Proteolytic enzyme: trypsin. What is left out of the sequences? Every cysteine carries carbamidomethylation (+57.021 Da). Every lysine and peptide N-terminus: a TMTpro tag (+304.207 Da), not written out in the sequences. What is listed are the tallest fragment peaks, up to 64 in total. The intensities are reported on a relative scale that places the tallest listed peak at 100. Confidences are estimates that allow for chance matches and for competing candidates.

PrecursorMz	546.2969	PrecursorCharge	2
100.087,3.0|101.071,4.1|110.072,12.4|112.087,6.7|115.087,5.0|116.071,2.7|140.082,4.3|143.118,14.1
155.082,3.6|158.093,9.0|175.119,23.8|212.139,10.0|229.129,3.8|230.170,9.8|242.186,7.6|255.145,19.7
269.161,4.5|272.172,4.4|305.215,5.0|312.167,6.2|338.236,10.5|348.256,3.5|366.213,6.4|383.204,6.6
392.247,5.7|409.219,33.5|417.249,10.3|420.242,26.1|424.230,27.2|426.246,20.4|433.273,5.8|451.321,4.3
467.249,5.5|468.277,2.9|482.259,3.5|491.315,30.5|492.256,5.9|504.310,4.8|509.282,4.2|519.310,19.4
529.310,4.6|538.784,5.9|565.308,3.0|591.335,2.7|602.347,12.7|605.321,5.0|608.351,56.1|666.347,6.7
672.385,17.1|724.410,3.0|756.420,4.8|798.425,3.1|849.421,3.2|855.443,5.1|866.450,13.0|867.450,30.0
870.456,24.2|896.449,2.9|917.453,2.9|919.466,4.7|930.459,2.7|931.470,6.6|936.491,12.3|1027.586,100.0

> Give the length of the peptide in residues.
7 residues in total.

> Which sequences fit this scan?
DVM[+15.9949]PGPR
Confidence: 99%

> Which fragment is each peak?
112.09 is imm R-NH3, 158.09 is y1-NH3, 175.12 is y1, 255.15 is y2-NH3, 272.17 is y2, 305.22 is tag ion, 312.17 is y3-NH3, 392.25 is a1, 409.22 is y4-NH3, 420.24 is b1, 426.25 is y4, 491.32 is a2, 509.28 is y5-CH4SO, 519.31 is b2, 602.35 is b3-CH4SO, 608.35 is y6-CH4SO, 666.35 is b3, 756.42 is b5-CH4SO

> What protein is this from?
Adhesion G protein-coupled receptor E5 (ADGRE5, P48960), residues 484 to 490.

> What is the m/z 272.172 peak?
The m/z 272.172 peak is y2, meaning the last 2 residues (PR), charge 1+.

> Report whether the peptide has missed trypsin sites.
Missed cleavages: none.

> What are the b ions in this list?
b1, b2 and b3.